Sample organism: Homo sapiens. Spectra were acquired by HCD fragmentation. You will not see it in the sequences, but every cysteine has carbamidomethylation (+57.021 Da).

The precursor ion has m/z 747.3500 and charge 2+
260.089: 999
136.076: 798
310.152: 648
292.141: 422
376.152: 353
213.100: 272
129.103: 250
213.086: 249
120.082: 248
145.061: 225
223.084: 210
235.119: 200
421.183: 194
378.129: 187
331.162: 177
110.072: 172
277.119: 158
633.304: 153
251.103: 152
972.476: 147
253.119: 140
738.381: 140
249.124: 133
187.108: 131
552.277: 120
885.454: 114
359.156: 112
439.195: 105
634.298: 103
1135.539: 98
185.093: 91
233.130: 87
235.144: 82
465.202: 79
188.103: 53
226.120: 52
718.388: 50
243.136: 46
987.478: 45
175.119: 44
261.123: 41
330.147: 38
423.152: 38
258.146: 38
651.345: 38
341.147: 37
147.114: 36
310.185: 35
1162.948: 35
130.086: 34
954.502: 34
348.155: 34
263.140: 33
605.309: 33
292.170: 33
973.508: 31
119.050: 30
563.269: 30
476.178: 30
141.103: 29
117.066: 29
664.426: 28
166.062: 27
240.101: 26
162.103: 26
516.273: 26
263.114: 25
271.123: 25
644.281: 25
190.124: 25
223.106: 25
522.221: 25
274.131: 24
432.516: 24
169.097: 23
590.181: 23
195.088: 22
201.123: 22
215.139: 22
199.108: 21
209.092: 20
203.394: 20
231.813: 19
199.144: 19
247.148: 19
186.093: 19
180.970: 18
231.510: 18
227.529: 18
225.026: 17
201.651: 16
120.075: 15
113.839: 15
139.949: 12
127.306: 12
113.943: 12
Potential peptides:
  SGDVYSFSVLEPHG [99%]
Theoretical neutral mass: 1492.6834 Da
Error: +1.4 ppm
Matched intensity: 62%
Measured neutral mass: 1492.685 Da
Identified fragments: 110.072 imm(H) | 117.066 a2+ | 120.082 imm(F) | 136.076 imm(Y) | 145.061 b2+ | 169.097 int. SV-H2O | 187.108 int. SV | 195.088 y2-H2O+ | 213.100 y2+ | 215.139 int. LE-CO | 235.119 int. PH | 235.144 int. VY-CO | 243.136 int. LE | 251.103 int. YS | 260.089 b3+ | 263.140 int. VY | 292.141 y3-H2O+ | 310.152 y3+ | 331.162 a4+ | 341.147 b4-H2O+ | 359.156 b4+ | 421.183 y4-H2O+ | 439.195 y4+ | 465.202 int. DVYS | 522.221 b5+ | 552.277 y5+ | 651.345 y6+ | 738.381 y7+ | 885.454 y8+ | 972.476 y9+ | 1135.539 y10+